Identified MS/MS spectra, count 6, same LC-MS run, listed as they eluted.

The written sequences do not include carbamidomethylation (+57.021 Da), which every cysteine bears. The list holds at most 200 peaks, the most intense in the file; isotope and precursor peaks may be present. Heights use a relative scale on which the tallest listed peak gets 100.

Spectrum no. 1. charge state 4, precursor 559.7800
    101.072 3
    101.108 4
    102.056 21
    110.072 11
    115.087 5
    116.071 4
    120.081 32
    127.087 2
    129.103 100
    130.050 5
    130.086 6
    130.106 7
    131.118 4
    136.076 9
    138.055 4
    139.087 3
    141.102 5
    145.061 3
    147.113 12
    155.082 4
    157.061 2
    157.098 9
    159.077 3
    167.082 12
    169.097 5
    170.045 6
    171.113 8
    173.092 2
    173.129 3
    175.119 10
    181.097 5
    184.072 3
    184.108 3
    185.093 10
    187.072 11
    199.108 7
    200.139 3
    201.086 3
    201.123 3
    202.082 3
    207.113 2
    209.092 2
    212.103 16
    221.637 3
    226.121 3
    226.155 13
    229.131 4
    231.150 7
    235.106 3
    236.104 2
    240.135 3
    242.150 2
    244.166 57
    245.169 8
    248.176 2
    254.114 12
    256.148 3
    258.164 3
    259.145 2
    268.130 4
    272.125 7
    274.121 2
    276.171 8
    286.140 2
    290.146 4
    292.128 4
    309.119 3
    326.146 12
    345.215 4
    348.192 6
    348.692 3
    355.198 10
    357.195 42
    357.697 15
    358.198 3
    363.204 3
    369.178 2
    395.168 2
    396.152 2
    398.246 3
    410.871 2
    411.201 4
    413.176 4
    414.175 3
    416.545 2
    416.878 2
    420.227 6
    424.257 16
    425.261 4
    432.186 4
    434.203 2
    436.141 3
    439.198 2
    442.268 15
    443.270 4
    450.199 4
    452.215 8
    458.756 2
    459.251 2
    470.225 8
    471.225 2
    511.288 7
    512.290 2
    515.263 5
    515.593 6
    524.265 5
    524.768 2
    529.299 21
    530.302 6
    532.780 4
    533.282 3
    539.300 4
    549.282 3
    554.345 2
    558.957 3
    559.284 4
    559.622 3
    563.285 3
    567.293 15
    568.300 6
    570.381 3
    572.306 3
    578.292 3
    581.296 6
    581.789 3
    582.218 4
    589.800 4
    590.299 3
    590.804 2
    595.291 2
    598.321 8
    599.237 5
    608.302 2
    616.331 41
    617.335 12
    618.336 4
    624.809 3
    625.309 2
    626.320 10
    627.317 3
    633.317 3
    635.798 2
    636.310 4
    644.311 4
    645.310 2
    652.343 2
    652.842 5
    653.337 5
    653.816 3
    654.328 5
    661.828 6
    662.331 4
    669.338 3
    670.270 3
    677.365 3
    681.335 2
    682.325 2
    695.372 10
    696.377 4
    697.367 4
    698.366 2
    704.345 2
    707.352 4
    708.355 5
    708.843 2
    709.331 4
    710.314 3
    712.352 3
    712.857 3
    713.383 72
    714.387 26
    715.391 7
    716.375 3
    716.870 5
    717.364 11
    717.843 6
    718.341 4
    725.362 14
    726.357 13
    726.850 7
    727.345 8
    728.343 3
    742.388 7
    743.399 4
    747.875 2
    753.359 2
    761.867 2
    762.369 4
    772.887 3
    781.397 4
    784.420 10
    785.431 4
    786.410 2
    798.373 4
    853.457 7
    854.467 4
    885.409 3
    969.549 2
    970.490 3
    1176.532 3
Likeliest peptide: KFSGFSAKPNNSGEAPSSPTPK as its M+1 isotope
Match confidence: 0.90
Theoretical neutral mass: 2234.0968 Da
Explained intensity: 71%
Measured neutral mass: 2235.091 Da (M+1 peak)
Annotated peaks:
y1	147.113
y2	244.166
y3	345.215
y4	442.268
y4^2+	221.637
y5	529.299
y6	616.331
y7	713.383
y7^2+	357.195
y8	784.420
y10	970.490
b2	276.171
b3	363.204
b4	420.227
b5	567.293
b6	654.328
b7	725.362
b8	853.457
b10^2+	532.780
b11^2+	589.800
b12^2+	633.317
b13^2+	661.828
b15^2+	761.867
y1-18	129.103
y1-17	130.086
y2-18	226.155
y4-18	424.257
y5-18	511.288
y5-18^2+	256.148
y6-18	598.321
y7-18	695.372
y7-18^2+	348.192
b2-17	259.145
b5-18	549.282
b6-18	636.310
b7-18	707.352
b10-17^2+	524.265
b12-17^2+	624.809
b14-17^2+	717.843
b15-17^2+	753.359
a1	101.108
a2	248.176
a5	539.300
a7	697.367
internal AP-28	141.102
internal SG	145.061
internal PS-28	157.098
internal SA	159.077
internal PS-18	167.082
internal AP	169.097
internal PT-28	171.113
internal EA-28	173.092
internal PT-18	181.097
internal NS-18	184.072
internal PN-28	184.108
internal PS	185.093
internal GE	187.072
internal PT	199.108
internal AK	200.139
internal EA	201.086
internal NS	202.082
internal FS-28	207.113
internal PN	212.103
internal FS	235.106
internal PSS-18	254.114
internal SPT-18	268.130
internal PSS	272.125
internal FSG-18	274.121
internal SPT	286.140
internal FSG	292.128
internal PNN	326.146
internal PSSP	369.178
internal PNNS	413.176
internal FSGF	439.198
internal PSSPT	470.225
imm. E	102.056
imm. F	120.081
y1-18 iso1	130.106
y2 iso1	245.169
y7-18^2+ iso1	348.692
y7^2+ iso1	357.697
y7^2+ iso2	358.198
y4-18 iso1	425.261
y4 iso1	443.270
internal PSSPT iso1	471.225
y5-18 iso1	512.290
b10-17^2+ iso1	524.768
y5 iso1	530.302
b10^2+ iso1	533.282
b5 iso1	568.300
b11^2+ iso1	590.299
b11^2+ iso2	590.804
y6 iso1	617.335
y6 iso2	618.336
b12-17^2+ iso1	625.309
b13^2+ iso1	662.331
y7-18 iso1	696.377
a7 iso1	698.366
b7-18 iso1	708.355
y7 iso1	714.387
y7 iso2	715.391
b14-17^2+ iso1	718.341
b15^2+ iso1	762.369
b8 iso1	854.467

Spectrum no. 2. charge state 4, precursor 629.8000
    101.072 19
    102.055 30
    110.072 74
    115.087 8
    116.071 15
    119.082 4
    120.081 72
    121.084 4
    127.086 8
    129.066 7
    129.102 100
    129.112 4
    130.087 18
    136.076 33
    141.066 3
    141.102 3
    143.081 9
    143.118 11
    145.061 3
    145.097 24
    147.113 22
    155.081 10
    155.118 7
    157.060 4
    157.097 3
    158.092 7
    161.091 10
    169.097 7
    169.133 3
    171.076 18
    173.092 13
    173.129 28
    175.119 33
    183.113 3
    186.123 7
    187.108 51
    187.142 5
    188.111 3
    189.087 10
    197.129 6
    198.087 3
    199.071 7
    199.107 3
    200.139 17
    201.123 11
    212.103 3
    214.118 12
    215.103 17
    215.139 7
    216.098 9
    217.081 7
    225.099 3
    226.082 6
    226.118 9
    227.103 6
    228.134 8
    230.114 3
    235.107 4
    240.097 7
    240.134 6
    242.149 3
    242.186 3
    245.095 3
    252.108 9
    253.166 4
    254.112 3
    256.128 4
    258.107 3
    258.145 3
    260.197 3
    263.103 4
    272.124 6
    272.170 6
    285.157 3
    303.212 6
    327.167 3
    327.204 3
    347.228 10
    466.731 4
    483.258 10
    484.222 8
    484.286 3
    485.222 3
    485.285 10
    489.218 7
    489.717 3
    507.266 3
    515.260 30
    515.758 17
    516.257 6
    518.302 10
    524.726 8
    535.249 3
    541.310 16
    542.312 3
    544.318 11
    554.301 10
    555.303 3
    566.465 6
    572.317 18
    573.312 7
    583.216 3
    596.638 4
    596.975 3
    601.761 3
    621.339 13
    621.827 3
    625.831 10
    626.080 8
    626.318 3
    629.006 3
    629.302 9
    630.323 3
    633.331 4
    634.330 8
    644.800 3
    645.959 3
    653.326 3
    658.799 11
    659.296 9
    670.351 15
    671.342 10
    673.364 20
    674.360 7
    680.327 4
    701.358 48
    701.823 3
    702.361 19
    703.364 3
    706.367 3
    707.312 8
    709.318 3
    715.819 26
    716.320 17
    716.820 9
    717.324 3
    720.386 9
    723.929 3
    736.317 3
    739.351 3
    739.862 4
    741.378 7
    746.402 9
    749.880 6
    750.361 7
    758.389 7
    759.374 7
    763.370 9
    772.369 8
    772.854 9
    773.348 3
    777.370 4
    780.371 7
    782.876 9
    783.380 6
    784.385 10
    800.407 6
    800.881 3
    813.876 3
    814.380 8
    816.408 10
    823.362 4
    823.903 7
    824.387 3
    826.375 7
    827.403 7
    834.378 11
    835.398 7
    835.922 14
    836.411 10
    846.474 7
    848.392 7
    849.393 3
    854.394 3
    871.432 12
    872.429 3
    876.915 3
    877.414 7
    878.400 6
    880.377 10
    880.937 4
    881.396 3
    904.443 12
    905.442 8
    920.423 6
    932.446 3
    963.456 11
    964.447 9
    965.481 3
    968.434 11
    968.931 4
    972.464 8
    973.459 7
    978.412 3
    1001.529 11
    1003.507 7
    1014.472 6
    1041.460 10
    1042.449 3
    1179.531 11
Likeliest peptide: LRAGSSEFDSEHNLTSNEGHSLK as its M+1 isotope
Match confidence: 0.90
Theoretical neutral mass: 2514.1735 Da
Explained intensity: 39%
Measured neutral mass: 2515.171 Da (M+1 peak)
Annotated peaks:
y1	147.113
y2	260.197
y3	347.228
y4	484.286
y5	541.310
y6	670.351
y7	784.385
y8	871.432
y9	972.464
y15^2+	834.378
b5	485.285
b6	572.317
b7	701.358
b9	963.456
b11	1179.531
b12^2+	658.799
b13^2+	715.819
b14^2+	772.369
y1-18	129.102
y1-17	130.087
y2-18	242.186
y6-17	653.326
y6-17^2+	327.167
y8-17	854.394
b2-17	253.166
b2-17^2+	127.086
b6-18	554.301
b13-17^2+	707.312
b15-18^2+	813.876
b15-17^2+	814.380
a6	544.318
a7	673.364
internal AGS-18	198.087
internal AGS	216.098
imm. E	102.055
imm. H	110.072
imm. F	120.081
imm. R	129.112
imm. F iso1	121.084
y5 iso1	542.312
b6-18 iso1	555.303
b12^2+ iso1	659.296
b7 iso1	702.361
b7 iso2	703.364
b13^2+ iso1	716.320
b13^2+ iso2	716.820
b13^2+ iso3	717.324
y8 iso1	872.429
y9 iso1	973.459

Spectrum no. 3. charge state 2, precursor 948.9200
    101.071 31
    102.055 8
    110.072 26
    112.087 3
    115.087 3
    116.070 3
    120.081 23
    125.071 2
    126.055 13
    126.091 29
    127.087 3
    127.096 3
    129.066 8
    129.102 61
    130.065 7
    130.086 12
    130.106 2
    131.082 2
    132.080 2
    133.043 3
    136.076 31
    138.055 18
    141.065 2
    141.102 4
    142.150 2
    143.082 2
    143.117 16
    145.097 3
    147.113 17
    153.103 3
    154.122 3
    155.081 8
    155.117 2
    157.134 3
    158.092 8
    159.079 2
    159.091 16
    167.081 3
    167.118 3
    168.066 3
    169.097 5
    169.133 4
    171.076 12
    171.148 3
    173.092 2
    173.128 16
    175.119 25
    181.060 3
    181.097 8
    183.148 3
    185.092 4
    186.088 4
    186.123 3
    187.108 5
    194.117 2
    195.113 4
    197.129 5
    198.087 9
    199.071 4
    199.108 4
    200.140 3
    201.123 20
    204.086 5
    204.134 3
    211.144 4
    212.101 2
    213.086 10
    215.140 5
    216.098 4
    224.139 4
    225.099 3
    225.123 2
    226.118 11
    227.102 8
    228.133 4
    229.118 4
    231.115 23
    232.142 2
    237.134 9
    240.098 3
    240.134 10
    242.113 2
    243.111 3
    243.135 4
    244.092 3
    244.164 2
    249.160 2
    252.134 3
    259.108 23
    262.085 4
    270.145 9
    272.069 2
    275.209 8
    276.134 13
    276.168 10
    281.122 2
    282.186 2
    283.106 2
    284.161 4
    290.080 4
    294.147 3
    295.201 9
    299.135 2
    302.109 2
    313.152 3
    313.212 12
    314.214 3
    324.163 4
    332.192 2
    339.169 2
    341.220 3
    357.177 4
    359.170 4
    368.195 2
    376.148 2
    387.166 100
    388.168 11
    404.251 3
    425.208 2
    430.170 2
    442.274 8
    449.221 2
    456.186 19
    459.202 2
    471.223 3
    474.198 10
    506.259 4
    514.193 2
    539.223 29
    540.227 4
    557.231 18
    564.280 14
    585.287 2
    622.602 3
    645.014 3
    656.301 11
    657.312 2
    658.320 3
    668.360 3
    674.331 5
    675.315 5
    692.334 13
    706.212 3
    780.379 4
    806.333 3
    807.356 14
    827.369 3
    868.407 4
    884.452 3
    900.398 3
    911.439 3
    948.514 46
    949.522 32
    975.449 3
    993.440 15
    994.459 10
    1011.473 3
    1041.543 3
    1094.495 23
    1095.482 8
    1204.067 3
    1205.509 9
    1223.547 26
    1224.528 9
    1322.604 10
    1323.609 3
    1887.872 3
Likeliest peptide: (pyro)-QFQSTVETWDQCEKK
Match confidence: 0.90
Theoretical neutral mass: 1895.8360 Da
Explained intensity: 40%
Measured neutral mass: 1895.825 Da
Annotated peaks:
y1	147.113
y2	275.209
y3	404.251
y4	564.280
y5	692.334
y6	807.356
y7	993.440
y8	1094.495
y9	1223.547
y10	1322.604
b2	259.108
b3	387.166
b4	474.198
b10	1205.509
y1-18	129.102
y1-17	130.086
y5-18	674.331
y5-17	675.315
y7-18	975.449
b4-18	456.186
b5-18	557.231
b6-18	656.301
a2	231.115
a3	359.170
internal WDQ	430.170
imm. Q	101.071
imm. E	102.055
imm. F	120.081
imm. C(cam)	133.043
imm. W	159.091
y1-18 iso1	130.106
b3 iso1	388.168
y10 iso1	1323.609

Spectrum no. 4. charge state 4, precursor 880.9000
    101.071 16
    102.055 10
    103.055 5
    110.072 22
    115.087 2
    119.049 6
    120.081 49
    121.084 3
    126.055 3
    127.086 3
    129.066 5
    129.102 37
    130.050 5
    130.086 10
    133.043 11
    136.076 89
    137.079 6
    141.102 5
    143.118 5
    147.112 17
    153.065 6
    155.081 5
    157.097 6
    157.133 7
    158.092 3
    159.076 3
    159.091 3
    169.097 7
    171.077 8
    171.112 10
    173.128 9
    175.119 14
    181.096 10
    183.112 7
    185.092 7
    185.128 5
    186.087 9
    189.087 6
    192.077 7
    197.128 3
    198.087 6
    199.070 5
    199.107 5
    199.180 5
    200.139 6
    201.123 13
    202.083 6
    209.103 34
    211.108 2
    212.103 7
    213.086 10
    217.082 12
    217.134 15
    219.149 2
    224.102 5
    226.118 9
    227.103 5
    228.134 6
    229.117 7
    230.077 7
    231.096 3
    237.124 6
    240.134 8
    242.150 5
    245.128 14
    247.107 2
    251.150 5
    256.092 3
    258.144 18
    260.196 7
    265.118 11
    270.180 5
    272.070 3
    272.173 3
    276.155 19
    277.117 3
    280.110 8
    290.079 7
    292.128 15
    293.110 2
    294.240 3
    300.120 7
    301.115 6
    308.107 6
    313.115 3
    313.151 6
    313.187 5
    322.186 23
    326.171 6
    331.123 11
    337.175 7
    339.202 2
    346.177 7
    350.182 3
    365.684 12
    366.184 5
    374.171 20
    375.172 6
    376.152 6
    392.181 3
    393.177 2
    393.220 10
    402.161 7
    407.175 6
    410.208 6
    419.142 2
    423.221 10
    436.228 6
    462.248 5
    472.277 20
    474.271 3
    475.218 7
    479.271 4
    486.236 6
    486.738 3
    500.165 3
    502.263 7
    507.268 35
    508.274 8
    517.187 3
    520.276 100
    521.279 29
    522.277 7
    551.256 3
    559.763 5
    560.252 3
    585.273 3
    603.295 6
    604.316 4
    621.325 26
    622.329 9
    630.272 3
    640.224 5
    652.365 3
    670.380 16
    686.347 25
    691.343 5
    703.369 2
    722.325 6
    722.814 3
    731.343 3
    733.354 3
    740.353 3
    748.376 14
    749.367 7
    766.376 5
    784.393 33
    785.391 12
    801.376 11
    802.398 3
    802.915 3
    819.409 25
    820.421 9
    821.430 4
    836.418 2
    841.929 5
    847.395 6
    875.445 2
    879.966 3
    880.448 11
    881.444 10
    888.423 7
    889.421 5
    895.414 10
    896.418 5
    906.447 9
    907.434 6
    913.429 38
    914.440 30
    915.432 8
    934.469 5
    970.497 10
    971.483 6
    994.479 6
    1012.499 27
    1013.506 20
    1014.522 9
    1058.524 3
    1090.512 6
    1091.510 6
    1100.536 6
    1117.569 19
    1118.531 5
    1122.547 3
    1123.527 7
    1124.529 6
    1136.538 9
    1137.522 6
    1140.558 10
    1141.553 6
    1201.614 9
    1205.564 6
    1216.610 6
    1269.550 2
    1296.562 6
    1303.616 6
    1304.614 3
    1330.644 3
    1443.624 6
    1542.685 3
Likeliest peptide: AHIANPSGASTECFVTDNADGTYQVEYTPFEK as its M+1 isotope
Match confidence: 0.90
Theoretical neutral mass: 3518.5572 Da
Explained intensity: 73%
Measured neutral mass: 3519.571 Da (M+1 peak)
Annotated peaks:
y1	147.112
y2	276.155
y3	423.221
y4	520.276
y5	621.325
y6	784.393
y7	913.429
y8	1012.499
y9	1140.558
y10	1303.616
y12^2+	731.343
b2	209.103
b3	322.186
b4	393.220
b5	507.268
b6	604.316
b7	691.343
b7^2+	346.177
b8	748.376
b9	819.409
b9^2+	410.208
b10	906.447
b12	1136.538
b13	1296.562
b14	1443.624
b14^2+	722.325
b15	1542.685
y1-18	129.102
y1-17	130.086
y2-18	258.144
y4-18	502.263
y6-18	766.376
y7-18	895.414
y8-18	994.479
y9-18	1122.547
y9-17	1123.527
b5-18^2+	245.128
b7-18^2+	337.175
b8-18^2+	365.684
b10-18	888.423
b12-18	1118.531
b12-18^2+	559.763
b12-17^2+	560.252
a5	479.271
internal GA	129.066
internal PS-28	157.097
internal IA-28	157.133
internal AN-28	158.092
internal AS	159.076
internal ST-18	171.077
internal TP-28	171.112
internal VT-28	173.128
internal TP-18	181.096
internal VT-18	183.112
internal PS	185.092
internal IA	185.128
internal AN	186.087
internal ST	189.087
internal TD-18	199.070
internal TP	199.107
internal QV-28	200.139
internal VT	201.123
internal DN-28	202.083
internal VE-18	211.108
internal NP	212.103
internal TE-18	213.086
internal TD	217.082
internal QV	228.134
internal VE	229.117
internal DN	230.077
internal TE	231.096
internal TY-28	237.124
internal TY-18	247.107
internal HI	251.150
internal TY	265.118
internal EC-18	272.070
internal FE	277.117
internal CF-28	280.110
internal EC	290.079
internal YQ	292.128
internal DNA	301.115
internal CF	308.107
internal TDN-18	313.115
internal PSGA	313.151
internal TDN	331.123
internal PFE	374.171
internal VEY	392.181
internal TYQ	393.177
internal TDNA	402.161
internal CFV	407.175
internal HIAN	436.228
internal TPFE	475.218
imm. Q	101.071
imm. E	102.055
imm. H	110.072
imm. F	120.081
imm. C(cam)	133.043
imm. Y	136.076
imm. F iso1	121.084
imm. Y iso1	137.079
b8-18^2+ iso1	366.184
internal PFE iso1	375.172
b5 iso1	508.274
y4 iso1	521.279
y4 iso2	522.277
y5 iso1	622.329
y6 iso1	785.391
b10-18 iso1	889.421
y7-18 iso1	896.418
y7 iso1	914.440
y8 iso1	1013.506
y9-17 iso1	1124.529
y9 iso1	1141.553
y10 iso1	1304.614

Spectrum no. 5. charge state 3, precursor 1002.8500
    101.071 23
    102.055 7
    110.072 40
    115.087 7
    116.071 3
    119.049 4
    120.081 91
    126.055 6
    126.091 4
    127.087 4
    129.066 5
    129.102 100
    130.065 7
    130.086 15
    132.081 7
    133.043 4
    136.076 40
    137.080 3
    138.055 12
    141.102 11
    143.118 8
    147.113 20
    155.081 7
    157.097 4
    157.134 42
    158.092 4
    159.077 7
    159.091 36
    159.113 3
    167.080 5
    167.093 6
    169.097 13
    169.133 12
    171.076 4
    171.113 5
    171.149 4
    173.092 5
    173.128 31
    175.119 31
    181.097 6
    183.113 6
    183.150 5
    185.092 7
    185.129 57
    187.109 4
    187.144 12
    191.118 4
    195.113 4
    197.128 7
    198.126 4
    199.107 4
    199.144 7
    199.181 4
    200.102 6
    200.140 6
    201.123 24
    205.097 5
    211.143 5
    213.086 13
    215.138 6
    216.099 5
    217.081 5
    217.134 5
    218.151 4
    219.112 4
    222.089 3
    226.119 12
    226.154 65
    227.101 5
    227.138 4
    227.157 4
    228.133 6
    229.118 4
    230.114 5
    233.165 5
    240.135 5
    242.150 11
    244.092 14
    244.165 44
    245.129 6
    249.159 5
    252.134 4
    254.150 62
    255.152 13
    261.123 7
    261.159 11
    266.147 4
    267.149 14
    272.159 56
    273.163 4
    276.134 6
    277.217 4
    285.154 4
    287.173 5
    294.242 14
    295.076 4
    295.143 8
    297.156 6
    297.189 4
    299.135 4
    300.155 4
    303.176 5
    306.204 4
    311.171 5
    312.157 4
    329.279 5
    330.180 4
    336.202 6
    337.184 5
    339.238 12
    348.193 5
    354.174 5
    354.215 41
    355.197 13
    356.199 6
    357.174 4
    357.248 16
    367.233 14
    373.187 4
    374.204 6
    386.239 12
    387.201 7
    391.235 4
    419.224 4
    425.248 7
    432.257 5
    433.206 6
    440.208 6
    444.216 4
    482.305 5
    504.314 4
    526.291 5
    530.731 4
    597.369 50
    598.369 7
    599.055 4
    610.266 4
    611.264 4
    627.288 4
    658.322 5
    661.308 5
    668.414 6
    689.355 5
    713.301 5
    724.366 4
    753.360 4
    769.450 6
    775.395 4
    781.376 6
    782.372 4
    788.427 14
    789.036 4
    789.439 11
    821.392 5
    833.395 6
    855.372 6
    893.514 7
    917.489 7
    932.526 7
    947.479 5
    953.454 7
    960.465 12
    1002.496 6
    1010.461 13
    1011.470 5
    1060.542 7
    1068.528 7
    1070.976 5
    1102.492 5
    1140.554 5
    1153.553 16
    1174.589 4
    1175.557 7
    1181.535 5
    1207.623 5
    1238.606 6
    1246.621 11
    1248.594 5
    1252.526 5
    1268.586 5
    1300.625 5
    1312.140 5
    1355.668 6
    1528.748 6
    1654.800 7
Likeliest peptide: LASLFGLDQAAAGHGNEFFQYTAPKQPK
Match confidence: 0.90
Theoretical neutral mass: 3005.5036 Da
Explained intensity: 49%
Measured neutral mass: 3005.528 Da
Annotated peaks:
y1	147.113
y2	244.165
y5	597.369
y6	668.414
y7	769.450
y8	932.526
y10	1207.623
y14	1654.800
y17^2+	960.465
b2	185.129
b3	272.159
y1-18	129.102
y1-17	130.086
y2-18	226.154
y2-17	227.138
y3-18	354.215
y3-17	355.197
y4-18	482.305
y4-17^2+	242.150
b3-18	254.150
b4-18	367.233
b16-18^2+	753.360
a2	157.134
internal AAG	200.102
internal APK	297.189
internal SLF-18	330.180
internal SLF	348.193
internal LDQ	357.174
internal ASLF	419.224
internal APKQ	425.248
internal FGLD	433.206
imm. Q	101.071
imm. E	102.055
imm. H	110.072
imm. F	120.081
imm. Y	136.076
imm. Y iso1	137.080
y2-18 iso1	227.157
b3-18 iso1	255.152
b3 iso1	273.163
y3-17 iso1	356.199
y5 iso1	598.369

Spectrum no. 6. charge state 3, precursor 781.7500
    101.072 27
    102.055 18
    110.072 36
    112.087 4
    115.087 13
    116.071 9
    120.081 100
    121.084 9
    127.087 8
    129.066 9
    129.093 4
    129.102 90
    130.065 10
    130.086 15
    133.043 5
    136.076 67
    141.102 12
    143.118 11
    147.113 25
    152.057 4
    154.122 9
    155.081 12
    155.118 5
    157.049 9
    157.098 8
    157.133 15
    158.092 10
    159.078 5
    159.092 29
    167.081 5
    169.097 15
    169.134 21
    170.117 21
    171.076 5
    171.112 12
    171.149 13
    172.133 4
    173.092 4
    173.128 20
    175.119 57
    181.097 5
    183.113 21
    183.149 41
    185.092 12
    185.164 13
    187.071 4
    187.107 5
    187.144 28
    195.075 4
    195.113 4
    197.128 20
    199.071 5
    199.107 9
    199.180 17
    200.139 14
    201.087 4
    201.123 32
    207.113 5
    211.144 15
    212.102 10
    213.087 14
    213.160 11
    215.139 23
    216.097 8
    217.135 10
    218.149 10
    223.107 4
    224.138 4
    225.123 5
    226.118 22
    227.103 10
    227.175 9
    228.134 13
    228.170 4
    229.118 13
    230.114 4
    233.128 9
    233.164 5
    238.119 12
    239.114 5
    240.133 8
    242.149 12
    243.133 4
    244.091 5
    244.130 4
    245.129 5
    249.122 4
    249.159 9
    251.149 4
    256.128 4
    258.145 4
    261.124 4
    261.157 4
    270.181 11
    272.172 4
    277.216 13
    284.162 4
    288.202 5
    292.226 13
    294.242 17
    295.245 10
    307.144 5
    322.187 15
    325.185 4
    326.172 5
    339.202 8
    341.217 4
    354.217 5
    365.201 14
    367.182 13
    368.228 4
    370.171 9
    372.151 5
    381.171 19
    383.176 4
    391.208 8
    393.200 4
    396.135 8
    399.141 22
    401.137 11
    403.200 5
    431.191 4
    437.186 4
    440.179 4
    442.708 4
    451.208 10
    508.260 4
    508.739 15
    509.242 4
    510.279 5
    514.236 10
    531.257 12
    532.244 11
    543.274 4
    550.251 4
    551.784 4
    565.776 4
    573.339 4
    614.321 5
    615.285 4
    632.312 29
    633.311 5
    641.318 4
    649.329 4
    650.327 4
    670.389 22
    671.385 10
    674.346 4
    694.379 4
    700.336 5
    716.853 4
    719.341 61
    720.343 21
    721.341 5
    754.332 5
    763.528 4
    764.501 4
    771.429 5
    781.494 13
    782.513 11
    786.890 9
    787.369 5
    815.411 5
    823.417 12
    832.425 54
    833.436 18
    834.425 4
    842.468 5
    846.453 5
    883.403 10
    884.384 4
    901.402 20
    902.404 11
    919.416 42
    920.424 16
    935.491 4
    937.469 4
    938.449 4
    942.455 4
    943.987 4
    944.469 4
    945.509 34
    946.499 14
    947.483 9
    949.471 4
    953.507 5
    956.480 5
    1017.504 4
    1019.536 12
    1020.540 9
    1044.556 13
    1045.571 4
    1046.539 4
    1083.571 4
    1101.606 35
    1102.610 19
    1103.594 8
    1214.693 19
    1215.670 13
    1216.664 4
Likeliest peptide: VTTM(ox)TPASNPIIGVLLSTQNNR
Match confidence: 0.90
Theoretical neutral mass: 2342.2264 Da
Explained intensity: 28%
Measured neutral mass: 2342.228 Da
Annotated peaks:
y1	175.119
y3	403.200
y4	531.257
y5	632.312
y6	719.341
y7	832.425
y8	945.509
y10	1101.606
y11	1214.693
b2	201.123
b5	550.251
b9	919.416
y1-17	158.092
y4-17	514.236
y5-17	615.285
b2-18	183.113
b3-18	284.162
b4-18	431.191
b5-18	532.244
b7-18	700.336
b8-18	787.369
b9-18	901.402
a2	173.128
internal PAS-18	238.119
internal PAS	256.128
internal IGV	270.181
internal NPI	325.185
internal PASN	370.171
imm. Q	101.072
imm. R-17	112.087
y5 iso1	633.311
y6 iso1	720.343
y6 iso2	721.341
b9-18 iso1	902.404
b9 iso1	920.424
y10 iso1	1102.610

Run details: Sample from Homo sapiens. Recorded for this sample: material: peripheral blood mononuclear cells; treatment: inflammatory stimulation; extract: nuclear proteins; method: Q Exactive LC-MS/MS. Protease for the digest: trypsin. Fragmentation by HCD.